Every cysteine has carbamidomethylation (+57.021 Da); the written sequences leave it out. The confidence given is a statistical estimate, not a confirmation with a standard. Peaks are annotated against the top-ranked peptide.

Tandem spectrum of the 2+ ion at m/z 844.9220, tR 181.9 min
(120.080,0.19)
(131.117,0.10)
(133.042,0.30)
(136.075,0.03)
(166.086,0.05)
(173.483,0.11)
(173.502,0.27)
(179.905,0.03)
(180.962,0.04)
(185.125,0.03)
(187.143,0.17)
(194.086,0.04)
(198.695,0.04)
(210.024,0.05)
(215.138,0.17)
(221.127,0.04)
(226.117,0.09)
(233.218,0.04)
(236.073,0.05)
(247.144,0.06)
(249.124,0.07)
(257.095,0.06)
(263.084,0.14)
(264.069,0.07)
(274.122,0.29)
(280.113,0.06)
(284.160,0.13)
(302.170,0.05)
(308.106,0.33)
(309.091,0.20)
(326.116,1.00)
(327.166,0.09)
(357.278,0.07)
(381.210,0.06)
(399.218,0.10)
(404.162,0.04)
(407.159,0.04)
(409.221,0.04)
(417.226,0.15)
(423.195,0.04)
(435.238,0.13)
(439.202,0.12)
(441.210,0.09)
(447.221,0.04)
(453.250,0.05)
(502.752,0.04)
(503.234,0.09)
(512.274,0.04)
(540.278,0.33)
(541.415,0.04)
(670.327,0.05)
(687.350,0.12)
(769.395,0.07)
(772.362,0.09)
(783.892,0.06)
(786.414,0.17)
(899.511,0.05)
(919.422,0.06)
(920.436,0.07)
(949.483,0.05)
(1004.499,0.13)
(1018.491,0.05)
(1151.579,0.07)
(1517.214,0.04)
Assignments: immonium F = 120.080, immonium C(cam) = 133.042, immonium Y = 136.075, y1 = 166.086, a2 = 187.143, b2 = 215.138, b3-H2O = 284.160, b3 = 302.170, y2-H2O = 308.106, y2 = 326.116, internal-PQT = 327.166, y3 = 439.202, internal-PQTN = 441.210, b4-H2O = 447.221, internal-PQTNV = 540.278, internal-PQTNVF = 687.350, b9 = 1004.499, b10 = 1151.579
Best candidate: TLSYPQTNVFVICF - 99%
Elemental formula: C79H117N17O22S; Theoretical neutral mass: 1687.8280 Da; Mass error: +0.9 ppm; Explained intensity: 49%; Bonds covered: 7 of 13; Taxon: Mus musculus; Neutral mass: 1687.829 Da; Peptide ends: one end was not made by the enzyme

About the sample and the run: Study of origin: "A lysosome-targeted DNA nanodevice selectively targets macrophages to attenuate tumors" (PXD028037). Organism(s): Mus musculus. Digestion of the proteins employed trypsin. The instrument was Orbitrap Fusion Lumos, and the fragmentation method was HCD.